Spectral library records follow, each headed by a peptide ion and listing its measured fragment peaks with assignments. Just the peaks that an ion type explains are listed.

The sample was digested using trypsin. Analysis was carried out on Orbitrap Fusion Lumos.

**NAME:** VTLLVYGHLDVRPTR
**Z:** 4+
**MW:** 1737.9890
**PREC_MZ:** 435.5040
# mz	height	ion
173.128	0.097	a2
175.119	0.109	y1
183.113	0.034	b2-H2O
187.143	0.176	int(TL-CO)
195.087	0.040	int(GH)
199.180	0.081	int(LL-CO)
201.123	0.078	b2
215.138	0.111	int(TL)
227.175	0.072	int(LL)
251.150	0.027	int(HL)
328.222	0.035	int(TLL)
358.152	0.047	int(YGH)
366.176	0.045	int(HLD)
373.219	0.065	y3
423.200	0.037	int(GHLD)
488.771	0.031	y8-NH3++
517.282	0.028	y9-NH3++
611.368	0.038	y5-NH3
628.391	0.722	y5
648.341	0.032	y11-NH3++
726.391	0.066	y6-NH3
839.476	0.035	y7-NH3
993.560	0.073	y8
1050.578	0.388	y9
1196.615	0.122	y10-NH3
1213.643	1.000	y10
1312.712	0.616	y11
1425.796	0.417	y12
How sure: near certain

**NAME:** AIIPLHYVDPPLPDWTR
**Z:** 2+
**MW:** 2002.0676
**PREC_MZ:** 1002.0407
# mz	height	ion
157.134	0.020	a2
175.119	0.011	y1
185.128	0.034	b2
251.150	0.010	int(LH)
273.135	0.023	int(HY-CO)
298.213	0.012	b3
301.130	0.033	int(HY)
348.204	0.056	int(PLH)
395.266	0.013	b4
462.247	0.085	y3
511.266	0.032	int(PLHY)
515.226	0.058	int(HYVD)
520.278	0.017	int(PPLPD)
610.335	0.015	int(PLHYV)
645.409	0.013	b6
657.300	0.016	y5-NH3
674.325	0.035	y5
725.362	0.063	int(PLHYVD)
808.465	0.012	b7
884.461	0.031	y7
963.503	0.020	y8-H2O
964.491	0.064	y8-NH3
981.516	1.000	y8
1022.565	0.020	b9
1096.547	0.019	y9
1195.609	0.022	y10
1358.674	0.042	y11
1495.732	0.028	y12
1705.868	0.037	y14
How sure: near certain

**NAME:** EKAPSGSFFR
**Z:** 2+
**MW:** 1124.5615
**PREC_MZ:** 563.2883
# mz	height	ion
175.119	0.029	y1
240.134	0.168	b2-H2O
258.145	0.053	b2
311.172	0.067	b3-H2O
329.182	0.150	b3
469.256	0.011	y3
556.289	0.015	y4
613.310	0.071	y5
700.342	0.165	y6
779.384	0.035	y7-H2O
780.373	0.042	y7-NH3
797.393	1.000	y7
850.422	0.015	y8-H2O
851.408	0.024	y8-NH3
868.431	0.450	y8
996.526	0.017	y9
How sure: near certain